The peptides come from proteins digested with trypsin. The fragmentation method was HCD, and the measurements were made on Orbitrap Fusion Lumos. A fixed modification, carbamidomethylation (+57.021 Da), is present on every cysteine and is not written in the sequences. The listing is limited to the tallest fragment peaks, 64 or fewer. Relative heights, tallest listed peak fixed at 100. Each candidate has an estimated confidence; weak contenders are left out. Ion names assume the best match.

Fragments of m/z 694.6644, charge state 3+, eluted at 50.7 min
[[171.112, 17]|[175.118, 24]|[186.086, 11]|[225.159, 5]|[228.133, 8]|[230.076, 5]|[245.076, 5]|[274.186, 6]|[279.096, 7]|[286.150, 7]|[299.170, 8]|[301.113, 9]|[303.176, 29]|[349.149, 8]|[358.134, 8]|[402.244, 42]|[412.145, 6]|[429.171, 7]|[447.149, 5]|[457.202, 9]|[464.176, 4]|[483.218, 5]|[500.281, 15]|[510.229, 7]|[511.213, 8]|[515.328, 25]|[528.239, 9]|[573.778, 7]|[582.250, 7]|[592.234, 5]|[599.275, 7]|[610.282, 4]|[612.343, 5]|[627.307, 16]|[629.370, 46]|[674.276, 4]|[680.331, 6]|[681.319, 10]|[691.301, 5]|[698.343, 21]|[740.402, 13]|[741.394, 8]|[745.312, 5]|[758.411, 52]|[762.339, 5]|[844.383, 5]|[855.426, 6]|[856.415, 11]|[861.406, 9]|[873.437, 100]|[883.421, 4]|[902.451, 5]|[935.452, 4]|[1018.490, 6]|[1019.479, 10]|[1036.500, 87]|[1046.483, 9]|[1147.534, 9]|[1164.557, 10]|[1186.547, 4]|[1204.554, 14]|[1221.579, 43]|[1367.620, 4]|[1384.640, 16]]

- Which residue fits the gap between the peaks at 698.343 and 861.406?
  The gap comes to 163.063. The residue that fits is tyrosine (Y), residue mass 163.063.

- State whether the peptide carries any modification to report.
  No reportable modification.

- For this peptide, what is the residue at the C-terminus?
  Arginine (R).

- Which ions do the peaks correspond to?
  b2	171.11
y1	175.12
int AN	186.09
int NL	228.13
int ND	230.08
int DE	245.08
int YD	279.10
y2-NH3	286.15
int AVGA	299.17
int AND	301.11
y2	303.18
int YGQ	349.15
int GAND	358.13
y3	402.24
int NDAY	464.18
y4	515.33
y9-H2O(2+)	573.78
b7-NH3	610.28
y5-NH3	612.34
b7	627.31
y5	629.37
b8-H2O	680.33
b8-NH3	681.32
b8	698.34
y6-H2O	740.40
y6	758.41
b9-NH3	844.38
y7-H2O	855.43
y7-NH3	856.42
b9	861.41
y7	873.44
y8-H2O	1018.49
y8-NH3	1019.48
y8	1036.50
b11	1046.48
y9-NH3	1147.53
y9	1164.56
y10-NH3	1204.55
y10	1221.58
y11-NH3	1367.62
y11	1384.64

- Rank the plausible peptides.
  VAVGANDAYGQYDENLVQR, near certain, 99%

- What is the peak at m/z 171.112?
  m/z 171.112: b2, the first 2 residues (VA), charge 1+.

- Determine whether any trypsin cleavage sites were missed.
  No site was missed.

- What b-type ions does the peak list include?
  b2, b7, b8, b9 and b11.